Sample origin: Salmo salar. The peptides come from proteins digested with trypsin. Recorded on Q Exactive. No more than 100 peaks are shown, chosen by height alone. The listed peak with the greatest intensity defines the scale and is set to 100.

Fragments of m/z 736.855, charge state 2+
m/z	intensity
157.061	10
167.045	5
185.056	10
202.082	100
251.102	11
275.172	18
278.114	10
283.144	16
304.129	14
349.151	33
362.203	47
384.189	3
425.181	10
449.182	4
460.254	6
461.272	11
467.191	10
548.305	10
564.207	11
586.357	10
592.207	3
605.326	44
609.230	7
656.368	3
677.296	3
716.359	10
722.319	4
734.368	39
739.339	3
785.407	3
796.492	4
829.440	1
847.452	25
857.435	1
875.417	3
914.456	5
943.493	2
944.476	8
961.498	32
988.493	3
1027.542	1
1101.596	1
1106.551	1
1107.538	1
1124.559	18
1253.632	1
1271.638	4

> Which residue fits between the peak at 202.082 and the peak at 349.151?
A gap of 147.069 fits phenylalanine (F), residue mass 147.068.

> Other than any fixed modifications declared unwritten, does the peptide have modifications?
Modifications to report: none.

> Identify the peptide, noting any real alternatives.
SNFYNLEGSVSAGK (very strong)

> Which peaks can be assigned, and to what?
mz,ion
185.056,b2-NH3
202.082,b2
275.172,y3
278.114,int(YN)
349.151,b3
362.203,y4
425.181,int(NFY)
461.272,y5
548.305,y6
605.326,y7
609.230,b5-NH3
716.359,y8-H2O
722.319,b6-NH3
734.368,y8
739.339,b6
829.440,y9-H2O
847.452,y9
943.493,y10-H2O
944.476,y10-NH3
961.498,y10
1106.551,y11-H2O
1107.538,y11-NH3
1124.559,y11
1271.638,y12

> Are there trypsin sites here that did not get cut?
Missed cleavages: none.

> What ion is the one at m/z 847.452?
That's y9 at m/z 847.452, in other words the last 9 residues (LEGSVSAGK), charge 1+.

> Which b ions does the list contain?
b2, b3 and b6.

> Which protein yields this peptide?
Apolipoprotein B-100 (LOC123723740, A0A1S3M8S7), residues 1320 to 1333 (other genes whose proteins hold it: 1).